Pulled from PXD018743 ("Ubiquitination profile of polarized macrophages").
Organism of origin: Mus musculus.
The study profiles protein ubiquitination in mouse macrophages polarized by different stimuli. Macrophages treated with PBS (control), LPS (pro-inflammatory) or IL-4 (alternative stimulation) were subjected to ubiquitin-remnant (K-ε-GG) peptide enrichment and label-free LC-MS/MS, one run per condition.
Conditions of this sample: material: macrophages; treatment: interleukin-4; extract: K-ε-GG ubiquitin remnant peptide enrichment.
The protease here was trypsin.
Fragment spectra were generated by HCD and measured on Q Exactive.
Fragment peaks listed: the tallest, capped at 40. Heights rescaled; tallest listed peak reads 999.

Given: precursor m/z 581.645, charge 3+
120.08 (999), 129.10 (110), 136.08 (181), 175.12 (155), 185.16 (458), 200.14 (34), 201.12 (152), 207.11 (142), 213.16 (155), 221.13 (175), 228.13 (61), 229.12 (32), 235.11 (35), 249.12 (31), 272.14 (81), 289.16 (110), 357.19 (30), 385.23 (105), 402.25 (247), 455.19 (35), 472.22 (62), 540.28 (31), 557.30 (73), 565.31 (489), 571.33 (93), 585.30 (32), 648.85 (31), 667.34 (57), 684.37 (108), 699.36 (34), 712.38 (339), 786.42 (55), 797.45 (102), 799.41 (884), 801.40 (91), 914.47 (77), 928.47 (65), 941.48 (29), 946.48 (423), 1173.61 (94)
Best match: LVDK(gg)NIFSFYLNR
Match confidence: 99%
Not ruled out: none found
Mods: a diglycine remnant of ubiquitin on K4
Bonds covered: 10 of 12
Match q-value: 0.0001
Neutral mass: 1741.913 Da
Order taken from the database: L1-V2, D3-K4
Fragment ions:
Imm-F	120.08
Imm-Y	136.08
y1+	175.12
a2+	185.16
internal-NI-CO	200.14
internal-FS-CO	207.11
b2+	213.16
internal-NI	228.13
internal-FS	235.11
y2-NH3+	272.14
y2+	289.16
internal-K(gg)N	357.19
y3+	402.25
internal-DK(gg)N	472.22
y4+	565.31
internal-DK(gg)NI	585.30
b5-NH3+	667.34
b5+	684.37
y5+	712.38
b6+	797.45
y6+	799.41
y7-H2O+	928.47
y7+	946.48
y9+	1173.61